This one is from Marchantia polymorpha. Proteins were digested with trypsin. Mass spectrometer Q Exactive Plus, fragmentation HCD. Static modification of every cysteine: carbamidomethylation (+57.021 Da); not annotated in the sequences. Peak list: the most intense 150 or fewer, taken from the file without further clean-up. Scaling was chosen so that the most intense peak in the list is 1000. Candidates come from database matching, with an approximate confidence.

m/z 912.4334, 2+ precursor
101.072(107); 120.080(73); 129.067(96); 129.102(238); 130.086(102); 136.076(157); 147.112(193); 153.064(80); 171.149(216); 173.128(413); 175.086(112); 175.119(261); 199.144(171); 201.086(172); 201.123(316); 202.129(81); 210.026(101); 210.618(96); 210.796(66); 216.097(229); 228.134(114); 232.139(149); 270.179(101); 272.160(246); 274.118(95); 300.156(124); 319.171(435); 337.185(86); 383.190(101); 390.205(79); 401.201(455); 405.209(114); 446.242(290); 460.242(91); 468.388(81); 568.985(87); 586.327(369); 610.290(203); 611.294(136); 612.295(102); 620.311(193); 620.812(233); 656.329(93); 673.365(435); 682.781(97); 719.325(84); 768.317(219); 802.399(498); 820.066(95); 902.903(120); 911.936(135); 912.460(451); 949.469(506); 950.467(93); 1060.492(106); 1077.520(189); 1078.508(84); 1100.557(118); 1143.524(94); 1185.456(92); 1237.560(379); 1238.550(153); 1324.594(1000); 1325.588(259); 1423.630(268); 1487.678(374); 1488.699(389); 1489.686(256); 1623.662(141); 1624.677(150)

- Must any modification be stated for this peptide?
  None to report.

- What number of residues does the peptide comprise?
  The peptide is 17 residues long.

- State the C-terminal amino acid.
  R, arginine.

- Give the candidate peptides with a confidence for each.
  TVAEVSCQFESPAVSGR
Reliability: high, 99%

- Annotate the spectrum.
  y12+ at 1324.594 | y9+ at 949.469 | y8+ at 802.399 | b4+ at 401.201 | y7+ at 673.365 | y3+ at 319.171 | a2+ at 173.128 | y11+ at 1237.560 | b14-H2O+ at 1487.678 | y6+ at 586.327 | b2+ at 201.123 | y1+ at 175.119 | y12+ 13C at 1325.588 | b3+ at 272.160 | y10+ at 1077.520 | internal AE at 201.086 | y2+ at 232.139 | internal VAE at 300.156 | imm(Q) at 101.072 | y10-NH3+ at 1060.492 | b4-H2O+ at 383.190 | y7-NH3+ at 656.329 | y9+ 13C at 950.467 | imm(F) at 120.080

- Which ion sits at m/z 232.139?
  m/z 232.139 represents y2+, namely the last 2 residues (GR), charge 1+.

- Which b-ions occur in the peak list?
  b2, b3 and b4.

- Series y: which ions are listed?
  y1, y2, y3, y6, y7, y8, y9, y10, y11 and y12.

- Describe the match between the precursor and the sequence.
  Taking 912.4333 as the calculated m/z, the error equals +0.2 ppm.